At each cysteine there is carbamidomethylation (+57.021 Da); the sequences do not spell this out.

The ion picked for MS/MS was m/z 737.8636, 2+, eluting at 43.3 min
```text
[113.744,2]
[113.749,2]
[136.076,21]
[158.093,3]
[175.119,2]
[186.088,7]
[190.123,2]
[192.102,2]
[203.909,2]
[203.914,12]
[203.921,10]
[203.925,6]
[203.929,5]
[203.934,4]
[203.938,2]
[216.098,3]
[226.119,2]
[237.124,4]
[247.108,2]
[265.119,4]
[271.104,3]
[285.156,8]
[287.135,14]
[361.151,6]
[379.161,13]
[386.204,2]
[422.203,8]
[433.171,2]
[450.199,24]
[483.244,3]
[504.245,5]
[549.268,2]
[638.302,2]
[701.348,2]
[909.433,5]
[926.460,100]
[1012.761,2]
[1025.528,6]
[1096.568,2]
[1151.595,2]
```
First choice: YTNAVPQFAGHNR
Confidence in the match: 99%
Molecular formula: C65H95N21O19
Cleavages seen: 7 of 12
Neutral mass: 1473.713 Da
Fragment annotation: y8 at 926.460; b4 at 450.199; Imm-Y at 136.076; internal-TNA at 287.135; b3 at 379.161; a4 at 422.203; internal-NAV at 285.156; internal-NA at 186.088; y9 at 1025.528; b3-18 at 361.151; y8-17 at 909.433; b2 at 265.119; a2 at 237.124; y4 at 483.244; internal-TN at 216.098; y1-17 at 158.093; internal-PQFAGH at 638.302; internal-PQ at 226.119; y1 at 175.119; y10 at 1096.568; b2-18 at 247.108; internal-TNAV at 386.204; y6 at 701.348; b4-17 at 433.171; b5 at 549.268

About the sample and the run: The proteins were cleaved with trypsin. Instrument used: Q Exactive.